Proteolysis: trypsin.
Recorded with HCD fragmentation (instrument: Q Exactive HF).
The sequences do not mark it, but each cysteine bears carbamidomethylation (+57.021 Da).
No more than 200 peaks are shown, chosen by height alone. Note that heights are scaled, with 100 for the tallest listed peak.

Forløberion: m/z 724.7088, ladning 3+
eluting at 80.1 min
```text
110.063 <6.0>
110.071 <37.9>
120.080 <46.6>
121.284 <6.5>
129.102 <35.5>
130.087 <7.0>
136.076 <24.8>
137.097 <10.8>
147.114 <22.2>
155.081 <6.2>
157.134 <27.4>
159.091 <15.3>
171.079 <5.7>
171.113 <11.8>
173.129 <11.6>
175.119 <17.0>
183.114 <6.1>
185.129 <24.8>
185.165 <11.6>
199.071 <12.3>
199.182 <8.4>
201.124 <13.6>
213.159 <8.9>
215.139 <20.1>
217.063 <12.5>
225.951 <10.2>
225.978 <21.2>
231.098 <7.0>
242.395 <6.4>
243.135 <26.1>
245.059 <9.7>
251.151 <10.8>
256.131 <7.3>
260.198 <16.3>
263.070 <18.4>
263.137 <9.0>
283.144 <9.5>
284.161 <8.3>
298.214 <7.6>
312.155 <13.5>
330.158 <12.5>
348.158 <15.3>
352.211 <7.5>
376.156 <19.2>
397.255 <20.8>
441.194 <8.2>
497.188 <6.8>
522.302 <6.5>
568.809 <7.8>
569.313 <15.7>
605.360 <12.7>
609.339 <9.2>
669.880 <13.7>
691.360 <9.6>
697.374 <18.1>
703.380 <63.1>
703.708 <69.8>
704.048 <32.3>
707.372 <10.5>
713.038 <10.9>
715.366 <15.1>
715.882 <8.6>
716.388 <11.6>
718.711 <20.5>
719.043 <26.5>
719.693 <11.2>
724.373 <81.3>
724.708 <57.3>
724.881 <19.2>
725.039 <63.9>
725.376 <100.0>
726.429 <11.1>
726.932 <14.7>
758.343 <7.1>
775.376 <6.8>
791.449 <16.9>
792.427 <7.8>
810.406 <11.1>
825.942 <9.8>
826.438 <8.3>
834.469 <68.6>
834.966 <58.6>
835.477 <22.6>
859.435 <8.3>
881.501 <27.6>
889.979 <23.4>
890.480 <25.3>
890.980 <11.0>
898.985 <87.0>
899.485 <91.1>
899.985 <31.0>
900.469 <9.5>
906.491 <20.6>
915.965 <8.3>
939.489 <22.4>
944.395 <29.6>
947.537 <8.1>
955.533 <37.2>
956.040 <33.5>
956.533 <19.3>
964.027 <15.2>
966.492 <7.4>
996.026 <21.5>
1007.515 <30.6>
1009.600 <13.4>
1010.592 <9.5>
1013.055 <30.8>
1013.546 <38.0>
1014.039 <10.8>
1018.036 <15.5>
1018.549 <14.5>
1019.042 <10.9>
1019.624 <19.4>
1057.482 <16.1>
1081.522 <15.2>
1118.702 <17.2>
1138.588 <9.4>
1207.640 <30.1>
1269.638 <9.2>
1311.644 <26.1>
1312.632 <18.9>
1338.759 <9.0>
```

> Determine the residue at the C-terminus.
K, lysine.

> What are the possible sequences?
M[+15.9949]N[+0.9840]LESEIESLKEELIHLK (99%)

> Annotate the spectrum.
147.11	y1
260.20	y2
397.26	y3
881.50	y7
1009.60	y8
605.36	y10^2
1338.76	y11
669.88	y11^2
726.43	y12^2
834.47	y14^2
898.99	y15^2
955.53	y16^2
1013.06	y17^2
263.07	b2
376.16	b3
129.10	y1-H2O
130.09	y1-NH3
825.94	y14-NH3^2
889.98	y15-H2O^2
199.07	b2-CH4SO
245.06	b2-H2O
312.16	b3-CH4SO
348.16	a3
703.38	precursor-CH4SO^3
718.71	precursor-H2O^3
724.71	precursor^3
110.07	imm. H
703.71	precursor-CH4SO^3 isotope
704.05	precursor-CH4SO^3 2nd isotope
719.04	precursor-H2O^3 isotope
725.04	precursor^3 isotope
725.38	precursor^3 2nd isotope
726.93	y12^2 isotope
826.44	y14-NH3^2 isotope
834.97	y14^2 isotope
890.48	y15-H2O^2 isotope
890.98	y15-H2O^2 2nd isotope
899.49	y15^2 isotope
899.99	y15^2 2nd isotope
956.04	y16^2 isotope

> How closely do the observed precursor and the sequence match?
Using the theoretical m/z of 724.7083, one obtains an error of +0.7 ppm.

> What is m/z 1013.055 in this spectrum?
m/z 1013.055 is due to y17^2, that is, the last 17 residues (NLESEIESLKEELIHLK), charge 2+.

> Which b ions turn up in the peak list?
b2 and b3.

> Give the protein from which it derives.
IF rod domain-containing protein (F2P81_011969, A0A6A4ST99), residues 295 to 312 (shared; other genes: 2).